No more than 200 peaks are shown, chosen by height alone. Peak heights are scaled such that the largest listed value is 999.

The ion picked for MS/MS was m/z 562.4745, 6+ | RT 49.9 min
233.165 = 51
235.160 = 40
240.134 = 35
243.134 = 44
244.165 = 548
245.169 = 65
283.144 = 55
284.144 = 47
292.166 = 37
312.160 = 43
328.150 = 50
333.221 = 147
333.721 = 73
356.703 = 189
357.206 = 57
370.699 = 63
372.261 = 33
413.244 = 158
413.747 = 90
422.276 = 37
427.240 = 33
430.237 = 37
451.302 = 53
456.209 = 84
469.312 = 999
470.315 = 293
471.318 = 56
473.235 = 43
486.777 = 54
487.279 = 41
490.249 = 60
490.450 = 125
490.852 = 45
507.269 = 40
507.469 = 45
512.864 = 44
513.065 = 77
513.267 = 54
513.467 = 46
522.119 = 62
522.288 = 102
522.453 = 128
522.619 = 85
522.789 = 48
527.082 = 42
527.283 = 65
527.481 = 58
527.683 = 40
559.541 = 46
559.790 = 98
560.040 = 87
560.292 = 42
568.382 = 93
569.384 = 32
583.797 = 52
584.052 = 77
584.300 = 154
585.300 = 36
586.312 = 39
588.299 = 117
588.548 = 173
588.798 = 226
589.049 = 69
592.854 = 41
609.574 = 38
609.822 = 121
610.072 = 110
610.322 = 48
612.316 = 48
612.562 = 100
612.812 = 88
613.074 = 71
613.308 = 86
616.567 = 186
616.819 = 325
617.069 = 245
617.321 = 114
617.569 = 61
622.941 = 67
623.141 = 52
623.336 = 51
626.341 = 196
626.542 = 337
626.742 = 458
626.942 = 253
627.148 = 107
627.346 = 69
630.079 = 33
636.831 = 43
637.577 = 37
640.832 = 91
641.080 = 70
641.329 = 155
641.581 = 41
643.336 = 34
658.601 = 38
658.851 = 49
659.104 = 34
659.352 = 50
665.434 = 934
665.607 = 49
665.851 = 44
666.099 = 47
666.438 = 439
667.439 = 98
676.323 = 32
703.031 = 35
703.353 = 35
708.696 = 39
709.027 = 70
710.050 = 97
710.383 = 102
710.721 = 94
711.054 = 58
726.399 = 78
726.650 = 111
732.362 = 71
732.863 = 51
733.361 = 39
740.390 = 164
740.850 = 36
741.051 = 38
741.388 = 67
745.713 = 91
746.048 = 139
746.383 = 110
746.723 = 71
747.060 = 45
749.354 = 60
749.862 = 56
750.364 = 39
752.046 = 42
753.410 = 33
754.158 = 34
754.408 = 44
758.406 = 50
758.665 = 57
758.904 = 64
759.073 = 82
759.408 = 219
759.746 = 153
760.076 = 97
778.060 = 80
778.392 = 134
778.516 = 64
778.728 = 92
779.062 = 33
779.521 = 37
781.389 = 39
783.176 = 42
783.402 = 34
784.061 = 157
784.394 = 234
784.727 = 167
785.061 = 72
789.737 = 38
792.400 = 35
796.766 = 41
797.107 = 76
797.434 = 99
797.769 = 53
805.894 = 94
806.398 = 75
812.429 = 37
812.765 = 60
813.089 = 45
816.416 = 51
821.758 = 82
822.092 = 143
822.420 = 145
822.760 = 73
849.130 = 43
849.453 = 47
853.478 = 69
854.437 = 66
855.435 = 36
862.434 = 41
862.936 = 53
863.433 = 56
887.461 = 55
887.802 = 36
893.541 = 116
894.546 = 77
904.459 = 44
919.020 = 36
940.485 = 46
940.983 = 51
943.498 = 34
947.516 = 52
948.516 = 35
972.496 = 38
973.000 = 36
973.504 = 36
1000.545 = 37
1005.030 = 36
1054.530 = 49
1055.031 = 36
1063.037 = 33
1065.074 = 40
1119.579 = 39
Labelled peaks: 235.160 y(4) 2+, 243.134 b(2), 244.165 y(2), 245.169 y(2) 13C, 328.150 int PET, 333.221 y(6) 2+, 333.721 y(6) 2+ 13C, 372.261 y(3), 422.276 int PVPK, 451.302 y(4)-H2O, 456.209 int PETQ, 469.312 y(4), 470.315 y(4) 13C, 471.318 y(4) 13C2, 522.119 y(27) 6+, 522.288 y(27) 6+ 13C, 522.453 y(27) 6+ 13C2, 522.619 y(27) 6+ 13C3, 568.382 y(5), 569.384 y(5) 13C, 584.300 int PETQK, 585.300 int PETQK 13C, 592.854 y(10) 2+, 665.434 y(6), 710.050 y(18) 3+, 710.383 y(18) 3+ 13C, 710.721 y(18) 3+ 13C2, 711.054 y(18) 3+ 13C3, 759.073 y(19) 3+, 759.408 y(19) 3+ 13C, 759.746 y(19) 3+ 13C2, 760.076 y(19) 3+ 13C3, 778.516 y(7), 779.521 y(7) 13C, 796.766 y(20) 3+, 797.107 y(20) 3+ 13C, 893.541 y(8), 894.546 y(8) 13C, 972.496 b(17) 2+, 973.000 b(17) 2+ 13C, 973.504 b(17) 2+ 13C2
Matches:
#1 [Acetyl]-SIPETQKGVIFYESHGKLEYKDIPVPKPK (very likely)
Elemental formula: C157H245N37O45; Explained intensity: 31%; Bonds covered: 13 of 28; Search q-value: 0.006; Protein match: Alcohol dehydrogenase 1 (ADH1, P00330); Residues: 2-30; Taxon: Saccharomyces cerevisiae; Neutral mass: 3368.803 Da

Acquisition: In terms of species, the sample is from Homo sapiens. Protease: trypsin. The peptide ions were fragmented by HCD.